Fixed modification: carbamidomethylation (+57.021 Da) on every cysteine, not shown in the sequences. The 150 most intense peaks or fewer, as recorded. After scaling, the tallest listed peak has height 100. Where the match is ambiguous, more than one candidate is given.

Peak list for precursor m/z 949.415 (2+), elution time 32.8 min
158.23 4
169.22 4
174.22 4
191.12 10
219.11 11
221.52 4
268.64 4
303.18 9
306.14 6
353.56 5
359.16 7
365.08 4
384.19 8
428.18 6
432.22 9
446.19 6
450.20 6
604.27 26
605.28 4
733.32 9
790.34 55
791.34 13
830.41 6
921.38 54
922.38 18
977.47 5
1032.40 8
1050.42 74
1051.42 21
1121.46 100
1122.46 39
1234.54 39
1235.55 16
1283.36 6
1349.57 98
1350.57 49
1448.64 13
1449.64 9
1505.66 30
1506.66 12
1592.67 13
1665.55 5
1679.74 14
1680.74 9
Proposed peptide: AFSSGVDLAEMGEGDQ[Deamidated]QR (85%) or AFSSGVDLAEMGEGDQQ[Deamidated]R (10%)
Theoretical neutral mass: 1896.8160 Da; Bonds covered: 14 of 17; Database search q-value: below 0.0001; Neutral mass: 1896.815 Da
Annotation, taking the likeliest candidate:
303.18	y2
432.22	y3
604.27	y5
733.32	y6
790.34	y7
921.38	y8
1050.42	y9
1121.46	y10
1234.54	y11
1349.57	y12
1448.64	y13
1505.66	y14
1679.74	y16
219.11	b2
306.14	b3
450.20	b5
977.47	b10
1032.40	y9-H2O
830.41	b9-H2O
191.12	a2
359.16	SGVD internal
605.28	y5 isotope
791.34	y7 isotope
922.38	y8 isotope
1051.42	y9 isotope
1122.46	y10 isotope
1235.55	y11 isotope
1350.57	y12 isotope
1449.64	y13 isotope
1506.66	y14 isotope
1680.74	y16 isotope

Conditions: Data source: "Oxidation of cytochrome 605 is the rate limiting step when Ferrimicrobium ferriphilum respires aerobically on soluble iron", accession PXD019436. Material from Ferrimicrobium acidiphilum DSM 19497 was analysed. The sample: strain: DSM 19497; material: cells. Digestion was done with trypsin. The measurements used Orbitrap Fusion as the mass spectrometer and HCD for fragmentation.